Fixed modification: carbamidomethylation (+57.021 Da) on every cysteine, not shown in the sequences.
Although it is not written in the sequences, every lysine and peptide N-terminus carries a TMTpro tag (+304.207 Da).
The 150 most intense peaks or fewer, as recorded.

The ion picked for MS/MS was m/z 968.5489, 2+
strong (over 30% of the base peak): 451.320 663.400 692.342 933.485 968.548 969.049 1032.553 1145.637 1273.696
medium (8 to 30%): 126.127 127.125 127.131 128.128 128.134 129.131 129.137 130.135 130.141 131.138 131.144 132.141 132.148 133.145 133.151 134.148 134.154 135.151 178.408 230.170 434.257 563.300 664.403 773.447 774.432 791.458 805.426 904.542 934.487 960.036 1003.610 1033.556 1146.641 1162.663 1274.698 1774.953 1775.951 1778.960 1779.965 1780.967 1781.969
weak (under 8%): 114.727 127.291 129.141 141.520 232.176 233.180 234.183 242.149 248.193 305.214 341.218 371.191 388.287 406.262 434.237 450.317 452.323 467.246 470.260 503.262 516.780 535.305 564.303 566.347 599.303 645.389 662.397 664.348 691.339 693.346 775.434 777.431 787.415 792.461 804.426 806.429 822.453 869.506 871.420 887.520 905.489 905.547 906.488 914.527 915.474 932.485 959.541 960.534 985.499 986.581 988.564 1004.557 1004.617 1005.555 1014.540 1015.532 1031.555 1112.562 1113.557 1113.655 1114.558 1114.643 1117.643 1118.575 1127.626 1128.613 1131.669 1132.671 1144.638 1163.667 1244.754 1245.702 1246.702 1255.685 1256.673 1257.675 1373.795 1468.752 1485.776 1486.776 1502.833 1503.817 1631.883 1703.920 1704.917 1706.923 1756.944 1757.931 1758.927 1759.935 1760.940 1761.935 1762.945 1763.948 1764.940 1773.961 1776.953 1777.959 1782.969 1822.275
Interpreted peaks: y1 = 451.320 | y2 = 566.347 | y3 = 663.400 | y4 = 791.458 | y5 = 904.542 | y6 = 1003.610 | y7 = 1131.669 | y8 = 1244.754 | y9 = 1373.795 | y10 = 1502.833 | b1 = 434.257 | b2 = 563.300 | b3 = 692.342 | b4 = 805.426 | b5 = 933.485 | b6 = 1032.553 | b7 = 1145.637 | b8 = 1273.696 | b10 = 1485.776 | y3-H2O = 645.389 | y4-H2O = 773.447 | y4-NH3 = 774.432 | y5-NH3 = 887.520 | y6-NH3 = 986.581 | y7-H2O = 1113.655 | y7-NH3 = 1114.643 | b4-H2O = 787.415 | b5-H2O = 915.474 | b6-H2O = 1014.540 | b7-H2O = 1127.626 | b7-NH3 = 1128.613 | b8-H2O = 1255.685 | b8-NH3 = 1256.673 | b10-NH3 = 1468.752 | a1 = 406.262 | a2 = 535.305 | a3 = 664.348 | a4 = 777.431 | a5 = 905.489 | a6 = 1004.557 | a7 = 1117.643 | a8 = 1245.702 | prec-H2O++ = 959.541 | prec-NH3++ = 960.036 | prec++ = 968.548 | internal-LQ = 242.149 | internal-LQV = 341.218 | internal-ELQ = 371.191 | internal-ELQV = 470.260 | whole tag = 305.214 | reporter = 126.127 | reporter = 127.125 | reporter = 127.131 | reporter = 128.128 | reporter = 128.134 | reporter = 129.131 | reporter = 129.137 | reporter = 129.141 | reporter = 130.135 | reporter = 130.141 | reporter = 131.138 | reporter = 131.144 | reporter = 132.141 | reporter = 132.148 | reporter = 133.145 | reporter = 133.151 | reporter = 134.148 | reporter = 134.154 | reporter = 135.151 | y1 M+1 = 452.323 | b2 M+1 = 564.303 | y3 M+1 = 664.403 | b3 M+1 = 693.346 | y4-NH3 M+1 = 775.434 | y4 M+1 = 792.461 | b4 M+1 = 806.429 | y5 M+1 = 905.547 | a5 M+1 = 906.488 | b5 M+1 = 934.487 | prec-NH3++ M+1 = 960.534 | prec++ M+1 = 969.049 | y6 M+1 = 1004.617 | a6 M+1 = 1005.555 | b6 M+1 = 1033.556 | y7 M+1 = 1132.671 | b7 M+1 = 1146.641 | a8 M+1 = 1246.702 | b8-NH3 M+1 = 1257.675 | b8 M+1 = 1274.698 | b10 M+1 = 1486.776
Top hit: EEELQVIQPDK
Confidence: near certain, 99%
Close rivals: none in contention
PTMs: only the fixed ones | Elemental formula: C73[13C]14H144N16[15N]4O28 | Monoisotopic mass: 1935.0810 Da | Mass error: +1.2 ppm | Share of listed intensity explained: 85% | Bond coverage: 10 of 10 | Observed mass: 1935.083 Da | Peptide ends: one end was not made by the enzyme | Residues the ladder does not order: none

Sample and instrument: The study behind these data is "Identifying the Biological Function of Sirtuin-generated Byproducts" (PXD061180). The sample derives from Homo sapiens. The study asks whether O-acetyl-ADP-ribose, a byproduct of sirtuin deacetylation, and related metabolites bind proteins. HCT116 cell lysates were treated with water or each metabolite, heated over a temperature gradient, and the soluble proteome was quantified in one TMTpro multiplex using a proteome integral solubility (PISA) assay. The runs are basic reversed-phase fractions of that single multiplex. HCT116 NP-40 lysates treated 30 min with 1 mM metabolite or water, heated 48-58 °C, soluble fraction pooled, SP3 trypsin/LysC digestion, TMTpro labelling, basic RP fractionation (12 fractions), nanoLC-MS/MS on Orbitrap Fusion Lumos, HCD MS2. Sample conditions: strain: HCT116; material: cell lysate; extract: soluble fraction after 48-58 °C heat gradient; multiplexed treatments: water control, O-acetyl-ADP-ribose, ADP-ribose, nicotinamide, NAD, AMP (1 mM each). Proteins were subjected to digestion with trypsin. For these measurements the instrument was Orbitrap Fusion Lumos and fragmentation was done by HCD.